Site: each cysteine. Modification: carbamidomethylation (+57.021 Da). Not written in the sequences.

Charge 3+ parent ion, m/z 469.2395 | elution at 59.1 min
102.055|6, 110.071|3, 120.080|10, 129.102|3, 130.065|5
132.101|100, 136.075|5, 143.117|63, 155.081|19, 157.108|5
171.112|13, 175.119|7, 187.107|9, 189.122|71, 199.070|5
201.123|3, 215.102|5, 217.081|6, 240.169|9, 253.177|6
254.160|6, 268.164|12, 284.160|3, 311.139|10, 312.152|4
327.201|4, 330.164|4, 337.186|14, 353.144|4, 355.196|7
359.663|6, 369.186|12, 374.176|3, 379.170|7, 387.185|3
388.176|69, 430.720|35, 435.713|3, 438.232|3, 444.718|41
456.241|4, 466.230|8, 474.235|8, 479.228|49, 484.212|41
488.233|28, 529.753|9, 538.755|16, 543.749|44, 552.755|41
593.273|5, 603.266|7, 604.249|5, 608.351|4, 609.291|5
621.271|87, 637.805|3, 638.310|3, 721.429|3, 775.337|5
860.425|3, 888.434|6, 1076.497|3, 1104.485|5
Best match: RPDDHPGLSELGL
Assignment confidence: 0.99
Other possibilities: -
Modified residues: none; Calculated mass: 1404.6997 Da; Intensity explained: 74%; Bond coverage: 11 of 12; Source protein: 50S ribosomal protein L21 (NITMOv2_1282, A0A0K2G9U1); Position in protein: 164-176; Protein's organism: Nitrospira moscoviensis; Neutral mass: 1404.697 Da; Order not shown by the fragments: R1-P2
Matched peaks: immonium E at 102.055 | immonium H at 110.071 | y1 at 132.101 | internal PG at 155.081 | y2-H2O at 171.112 | y2 at 189.122 | internal SE-H2O at 199.070 | internal LS at 201.123 | internal SE at 217.081 | b2 at 254.160 | internal PGL at 268.164 | b5(2+) at 311.139 | internal LSE-H2O at 312.152 | internal LSE at 330.164 | internal PGLS at 355.196 | b6(2+) at 359.663 | b3 at 369.186 | b7-H2O(2+) at 379.170 | internal GLSE at 387.185 | b7(2+) at 388.176 | b8-H2O(2+) at 435.713 | b8(2+) at 444.718 | b9-H2O(2+) at 479.228 | b4 at 484.212 | b9(2+) at 488.233 | b10-H2O(2+) at 543.749 | b10(2+) at 552.755 | a5 at 593.273 | b5-H2O at 603.266 | b5-NH3 at 604.249 | b11(2+) at 609.291 | b5 at 621.271 | b12(2+) at 637.805 | b12(2+) M+1 at 638.310 | b7 at 775.337 | b8 at 888.434

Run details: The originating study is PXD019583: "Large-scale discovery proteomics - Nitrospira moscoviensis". Sample species: Nitrospira moscoviensis. Sample details: run type: fraction series; strain: M-1; genome: NZ_CP011801.1; material: cells; medium: NOB mineral salts medium with nitrite; setting: membrane bioreactor, steady state; extract: soluble protein fraction, high pH reversed-phase fractionated; fraction: high pH fraction 3. The digest was prepared with trypsin. Spectra were acquired on Q Exactive.